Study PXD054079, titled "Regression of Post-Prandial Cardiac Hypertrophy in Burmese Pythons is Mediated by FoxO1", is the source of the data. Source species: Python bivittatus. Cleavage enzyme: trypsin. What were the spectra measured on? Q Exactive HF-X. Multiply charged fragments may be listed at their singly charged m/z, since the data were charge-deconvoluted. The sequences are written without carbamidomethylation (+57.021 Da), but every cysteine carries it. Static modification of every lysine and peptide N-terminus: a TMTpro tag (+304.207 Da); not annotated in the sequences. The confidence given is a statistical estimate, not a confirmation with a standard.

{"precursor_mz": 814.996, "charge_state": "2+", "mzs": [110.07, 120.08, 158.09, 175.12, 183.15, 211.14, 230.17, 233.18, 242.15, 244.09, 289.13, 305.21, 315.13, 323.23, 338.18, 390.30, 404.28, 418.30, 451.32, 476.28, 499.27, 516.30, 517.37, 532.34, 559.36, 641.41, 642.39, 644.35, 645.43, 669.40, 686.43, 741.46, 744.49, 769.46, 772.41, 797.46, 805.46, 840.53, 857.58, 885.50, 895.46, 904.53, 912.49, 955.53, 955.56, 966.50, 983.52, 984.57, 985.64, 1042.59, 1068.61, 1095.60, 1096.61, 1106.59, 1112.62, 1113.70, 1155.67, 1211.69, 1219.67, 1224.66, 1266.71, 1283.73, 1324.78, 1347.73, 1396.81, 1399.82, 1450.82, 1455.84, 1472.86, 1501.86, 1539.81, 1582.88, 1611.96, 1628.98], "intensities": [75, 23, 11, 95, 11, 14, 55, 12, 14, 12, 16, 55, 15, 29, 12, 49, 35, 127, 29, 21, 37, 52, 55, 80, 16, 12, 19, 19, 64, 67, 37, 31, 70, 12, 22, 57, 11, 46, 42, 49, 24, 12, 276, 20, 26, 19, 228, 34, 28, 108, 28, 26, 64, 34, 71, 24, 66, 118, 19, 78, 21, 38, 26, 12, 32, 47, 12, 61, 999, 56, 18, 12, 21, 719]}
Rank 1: LVQVLQQPLMR
P(correct): 99%
Mods: only the fixed ones
Calculated monoisotopic mass: 1627.9768 Da
Intensity explained: 37%
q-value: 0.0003
From protein: Malonyl-CoA decarboxylase, mitochondrial (MLYCD, A0A9F2R1A9)
Protein positions: 290-300
Precursor neutral mass: 1627.977 Da
Residues whose order the peaks leave open: P8-M10
What each peak is:
- y1-NH3, 158.09
- y1, 175.12
- y2-NH3, 289.13
- whole tag, 305.21
- a1, 390.30
- b1, 418.30
- y4-NH3, 499.27
- y4, 516.30
- b2, 517.37
- y5, 644.35
- b3, 645.43
- b4, 744.49
- y6, 772.41
- b5, 857.58
- y7, 885.50
- y8, 984.57
- b6, 985.64
- y9-NH3, 1095.60
- y9, 1112.62
- b7, 1113.70
- y10, 1211.69
- parent, 1628.98